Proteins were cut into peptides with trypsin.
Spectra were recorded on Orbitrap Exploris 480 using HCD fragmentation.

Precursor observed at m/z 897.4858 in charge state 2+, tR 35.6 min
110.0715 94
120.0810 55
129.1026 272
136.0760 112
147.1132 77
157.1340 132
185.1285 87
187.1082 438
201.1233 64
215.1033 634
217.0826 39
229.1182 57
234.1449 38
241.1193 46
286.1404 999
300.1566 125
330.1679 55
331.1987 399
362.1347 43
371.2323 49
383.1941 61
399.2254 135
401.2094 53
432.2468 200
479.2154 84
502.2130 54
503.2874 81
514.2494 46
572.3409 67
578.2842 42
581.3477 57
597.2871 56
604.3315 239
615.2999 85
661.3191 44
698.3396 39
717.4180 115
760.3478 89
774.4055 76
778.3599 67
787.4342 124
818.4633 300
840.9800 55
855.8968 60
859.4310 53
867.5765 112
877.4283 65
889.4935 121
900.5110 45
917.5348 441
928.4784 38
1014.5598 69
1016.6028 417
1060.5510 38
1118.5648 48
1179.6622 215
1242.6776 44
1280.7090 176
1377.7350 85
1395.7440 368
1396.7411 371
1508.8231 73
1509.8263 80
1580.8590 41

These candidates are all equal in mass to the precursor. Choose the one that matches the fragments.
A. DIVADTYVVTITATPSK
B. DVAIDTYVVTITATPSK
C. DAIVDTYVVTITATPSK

The answer is DVAIDTYVVTITATPSK, option B.

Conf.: 99%
Annotation: 286.14 (b3), 215.10 (b2), 917.53 (y9), 187.11 (a2), 1016.60 (y10), 331.20 (y3), 1396.74 (y13 isotope), 1395.74 (y13), 818.46 (y8), 129.10 (y1-H2O), 604.33 (y6), 1179.66 (y11), 432.25 (y4), 1280.71 (y12), 399.23 (b4), 157.13 (int(AI-CO)), 300.16 (int(AID)), 717.42 (y7), 136.08 (imm. Y), 760.35 (b7-H2O), 185.13 (int(AI)), 615.30 (b6), 1377.74 (y13-H2O), 479.22 (int(DTYV)), 503.29 (y5), 1509.83 (y14 isotope), 147.11 (y1), 1508.82 (y14), 778.36 (b7), 877.43 (b8), 201.12 (int(VT)), 229.12 (int(ID)), 597.29 (b6-H2O), 330.17 (int(IDT)), 859.43 (b8-H2O), 371.23 (a4), 514.25 (b5), 900.51 (y9-NH3), 217.08 (int(DT)), 234.14 (y2)